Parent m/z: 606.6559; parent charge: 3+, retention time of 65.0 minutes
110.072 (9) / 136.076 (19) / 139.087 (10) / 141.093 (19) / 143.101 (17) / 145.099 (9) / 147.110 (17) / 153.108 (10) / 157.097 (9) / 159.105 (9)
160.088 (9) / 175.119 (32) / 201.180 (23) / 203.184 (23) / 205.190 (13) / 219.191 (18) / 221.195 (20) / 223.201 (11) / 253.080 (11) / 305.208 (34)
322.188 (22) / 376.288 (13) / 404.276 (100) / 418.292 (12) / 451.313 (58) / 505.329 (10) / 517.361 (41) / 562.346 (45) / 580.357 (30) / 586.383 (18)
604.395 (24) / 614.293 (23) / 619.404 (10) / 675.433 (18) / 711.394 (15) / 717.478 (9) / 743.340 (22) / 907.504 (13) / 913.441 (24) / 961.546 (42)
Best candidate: [iTRAQ8plex]-VTGLTEGLEYEFR
How sure: 99%
Modifications: an iTRAQ 8-plex tag on the N-terminus
Molecular formula: C75[13C]7H128N19[15N]O26
Calculated mass: 1816.9514 Da
Share of listed intensity explained: 38%
Cleavages seen: 9 of 12
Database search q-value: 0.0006
Order not shown by the fragments: T5-E6, G7-L8, Y10-E11
Explained peaks:
110.072 (9) n/a / 136.076 (19) Y immonium / 139.087 (10) n/a / 141.093 (19) n/a / 143.101 (17) n/a / 145.099 (9) n/a / 147.110 (17) n/a / 153.108 (10) n/a / 157.097 (9) n/a / 159.105 (9) n/a
160.088 (9) n/a / 175.119 (32) y1 / 201.180 (23) n/a / 203.184 (23) n/a / 205.190 (13) n/a / 219.191 (18) n/a / 221.195 (20) n/a / 223.201 (11) n/a / 253.080 (11) n/a / 305.208 (34) n/a
322.188 (22) y2 / 376.288 (13) a1 / 404.276 (100) b1 / 418.292 (12) n/a / 451.313 (58) n/a / 505.329 (10) b2 / 517.361 (41) n/a / 562.346 (45) b3 / 580.357 (30) n/a / 586.383 (18) n/a
604.395 (24) n/a / 614.293 (23) y4 / 619.404 (10) n/a / 675.433 (18) b4 / 711.394 (15) n/a / 717.478 (9) n/a / 743.340 (22) y5 / 907.504 (13) n/a / 913.441 (24) y7 / 961.546 (42) n/a

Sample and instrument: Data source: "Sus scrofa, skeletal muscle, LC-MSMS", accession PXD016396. Source organism: Sus scrofa domesticus. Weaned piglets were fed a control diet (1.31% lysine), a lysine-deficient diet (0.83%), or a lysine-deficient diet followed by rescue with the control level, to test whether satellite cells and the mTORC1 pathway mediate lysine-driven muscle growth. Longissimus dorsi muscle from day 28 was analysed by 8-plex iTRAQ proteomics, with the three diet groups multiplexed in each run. Experimental condition: run type: fraction series; strain: Duroc x Landrace x Large White crossbred; material: longissimus dorsi skeletal muscle; multiplexed diets: control (1.31% lysine), lysine deficiency (0.83% lysine), lysine rescue, pooled reference; fraction: 14. Digest: trypsin. Spectra were acquired by HCD fragmentation; the instrument was Orbitrap Fusion.